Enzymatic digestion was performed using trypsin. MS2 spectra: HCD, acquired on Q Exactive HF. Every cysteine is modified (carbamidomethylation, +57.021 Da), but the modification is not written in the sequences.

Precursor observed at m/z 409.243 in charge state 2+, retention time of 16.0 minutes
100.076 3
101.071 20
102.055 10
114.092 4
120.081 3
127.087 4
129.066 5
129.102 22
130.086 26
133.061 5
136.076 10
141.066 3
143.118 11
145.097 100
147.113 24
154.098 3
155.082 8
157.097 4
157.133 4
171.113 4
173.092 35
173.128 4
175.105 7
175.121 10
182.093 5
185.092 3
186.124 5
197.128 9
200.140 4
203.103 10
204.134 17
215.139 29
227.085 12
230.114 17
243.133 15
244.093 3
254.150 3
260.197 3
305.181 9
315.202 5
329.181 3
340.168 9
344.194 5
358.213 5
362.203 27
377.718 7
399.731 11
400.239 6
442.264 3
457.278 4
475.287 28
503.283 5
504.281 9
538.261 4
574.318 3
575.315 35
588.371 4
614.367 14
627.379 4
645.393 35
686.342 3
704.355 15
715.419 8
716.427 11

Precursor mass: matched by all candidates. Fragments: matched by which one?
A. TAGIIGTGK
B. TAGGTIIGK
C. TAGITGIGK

Candidate A: TAGIIGTGK.

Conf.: 99%
Assigned peaks: 101.071 = int(AG-CO) | 129.066 = int(AG) | 129.102 = y1-H2O | 130.086 = y1-NH3 | 143.118 = int(GI-CO) | 145.097 = a2 | 147.113 = y1 | 155.082 = b2-H2O | 171.113 = int(GI) | 173.092 = b2 | 186.124 = y2-H2O | 204.134 = y2 | 230.114 = b3 | 305.181 = y3 | 329.181 = int(IGTG) | 344.194 = y4-H2O | 362.203 = y4 | 400.239 = precursor-H2O^2 | 457.278 = y5-H2O | 475.287 = y5 | 588.371 = y6 | 627.379 = y7-H2O | 645.393 = y7 | 716.427 = y8